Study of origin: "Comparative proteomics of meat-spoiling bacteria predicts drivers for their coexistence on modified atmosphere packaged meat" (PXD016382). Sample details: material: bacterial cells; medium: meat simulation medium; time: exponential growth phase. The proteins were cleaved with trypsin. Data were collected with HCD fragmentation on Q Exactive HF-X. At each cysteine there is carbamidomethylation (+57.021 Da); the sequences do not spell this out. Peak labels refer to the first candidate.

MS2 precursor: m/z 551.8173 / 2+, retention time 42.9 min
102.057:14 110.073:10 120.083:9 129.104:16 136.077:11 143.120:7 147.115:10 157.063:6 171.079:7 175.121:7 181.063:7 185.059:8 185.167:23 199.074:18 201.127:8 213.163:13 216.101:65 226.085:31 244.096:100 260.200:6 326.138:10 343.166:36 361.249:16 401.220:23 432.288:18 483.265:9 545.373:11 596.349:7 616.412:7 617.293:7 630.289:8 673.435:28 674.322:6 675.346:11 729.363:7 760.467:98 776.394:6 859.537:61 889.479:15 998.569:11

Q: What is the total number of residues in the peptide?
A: 11 amino acid residues.

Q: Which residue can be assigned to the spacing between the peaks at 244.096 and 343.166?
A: gap=99.070; residue=valine (V); residue mass=99.068

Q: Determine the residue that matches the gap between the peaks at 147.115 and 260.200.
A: A residue mass of 113.084, that of leucine or isoleucine (L/I), matches the observed gap of 113.085.

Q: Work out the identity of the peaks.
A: 147.115 is y1 | 260.200 is y2 | 361.249 is y3 | 432.288 is y4 | 545.373 is y5 | 616.412 is y6 | 673.435 is y7 | 760.467 is y8 | 859.537 is y9 | 244.096 is b2 | 343.166 is b3 | 129.104 is y1-H2O | 226.085 is b2-H2O | 326.138 is b3-NH3 | 216.101 is a2 | 102.057 is Imm-E

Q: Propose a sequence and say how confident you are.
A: NEVSGAIATLK, 99%

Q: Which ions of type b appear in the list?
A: b2 and b3.

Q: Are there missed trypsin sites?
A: Missed cleavages: none.

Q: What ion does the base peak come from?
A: The annotation at m/z 244.096 is b2, which stands for the first 2 residues (NE), charge 1+.